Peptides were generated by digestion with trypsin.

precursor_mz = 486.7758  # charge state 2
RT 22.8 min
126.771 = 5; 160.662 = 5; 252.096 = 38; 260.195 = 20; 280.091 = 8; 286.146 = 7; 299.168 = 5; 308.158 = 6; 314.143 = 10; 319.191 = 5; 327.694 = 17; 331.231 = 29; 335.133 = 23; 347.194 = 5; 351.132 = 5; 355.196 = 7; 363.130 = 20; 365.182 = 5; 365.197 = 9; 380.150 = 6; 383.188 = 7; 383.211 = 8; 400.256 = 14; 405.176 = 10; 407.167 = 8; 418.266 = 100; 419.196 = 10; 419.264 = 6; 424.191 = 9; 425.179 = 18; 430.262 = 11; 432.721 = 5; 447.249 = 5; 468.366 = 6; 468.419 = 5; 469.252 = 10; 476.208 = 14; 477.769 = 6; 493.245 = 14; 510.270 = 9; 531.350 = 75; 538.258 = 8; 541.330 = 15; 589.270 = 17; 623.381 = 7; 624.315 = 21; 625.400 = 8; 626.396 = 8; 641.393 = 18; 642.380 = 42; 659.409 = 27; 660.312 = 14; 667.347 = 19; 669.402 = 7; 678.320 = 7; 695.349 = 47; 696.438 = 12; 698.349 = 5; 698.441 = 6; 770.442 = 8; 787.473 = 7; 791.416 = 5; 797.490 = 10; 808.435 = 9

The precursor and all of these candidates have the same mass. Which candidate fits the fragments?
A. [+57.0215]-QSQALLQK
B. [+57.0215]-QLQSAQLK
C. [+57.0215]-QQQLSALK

Which one? C, [+57.0215]-QQQLSALK. Matched b and y ions per candidate: 1 for A, 3 for B and 7 for C.

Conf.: 0.85
Matched peaks: 260.195: y2+, 286.146: a2+, 314.143: b2+, 331.231: y3+, 400.256: y4-H2O+, 418.266: y4+, 424.191: b3-H2O+, 425.179: b3-NH3+, 477.769: precursor-H2O++, 531.350: y5+, 538.258: b4-NH3+, 624.315: b5-H2O+, 641.393: y6-H2O+, 642.380: y6-NH3+, 659.409: y6+, 695.349: b6-H2O+, 770.442: y7-NH3+, 787.473: y7+, 808.435: b7-H2O+